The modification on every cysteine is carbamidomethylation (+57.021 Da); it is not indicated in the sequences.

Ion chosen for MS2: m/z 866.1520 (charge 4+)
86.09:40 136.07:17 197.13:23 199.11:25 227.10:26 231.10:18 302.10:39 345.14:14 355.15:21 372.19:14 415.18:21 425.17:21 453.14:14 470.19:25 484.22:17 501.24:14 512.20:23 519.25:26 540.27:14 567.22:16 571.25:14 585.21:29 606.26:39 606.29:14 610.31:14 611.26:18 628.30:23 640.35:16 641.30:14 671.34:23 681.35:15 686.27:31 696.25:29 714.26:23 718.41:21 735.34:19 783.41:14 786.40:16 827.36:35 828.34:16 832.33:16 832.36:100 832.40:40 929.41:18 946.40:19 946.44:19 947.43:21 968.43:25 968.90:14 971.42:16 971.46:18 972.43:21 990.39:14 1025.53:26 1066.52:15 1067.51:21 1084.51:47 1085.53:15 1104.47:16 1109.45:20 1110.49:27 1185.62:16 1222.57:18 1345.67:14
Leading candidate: DGELNVLDDILTEVPEQDDELYNPESEQDK
Est. probability: 0.90
Formula: C146H225N35O62
Mass error: +7.5 ppm
Share of listed intensity explained: 39%
Bond coverage: 10 of 29
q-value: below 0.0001
Source protein: YTH domain-containing protein 1 (YTHDC1, Q96MU7)
Location: 10-39
Neutral mass: 3460.579 Da
Order not shown by the fragments: D1-E3, N5-V6, L7-D9, L11-V14, P15-E20, L21-Y22, P24-S26, E27-K30
Explained peaks:
y7	832.36
b10	1084.51
Imm-L/I	86.09
b3	302.10
int(PESEQD)	686.27
y4	519.25
y16(2+)	968.43
b6	628.30
int(PEQDDE)	714.26
b5-NH3	512.20
b4	415.18
b10-NH3	1067.51
y8	946.40
b6-NH3	611.26
y10	1222.57
Imm-Y	136.07
b9	971.42
b10-H2O	1066.52
y4-H2O	501.24
y3-H2O	372.19

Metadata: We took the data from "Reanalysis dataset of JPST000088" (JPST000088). Organism of origin: Homo sapiens. Enzyme: trypsin. Spectra were acquired on TripleTOF 5600.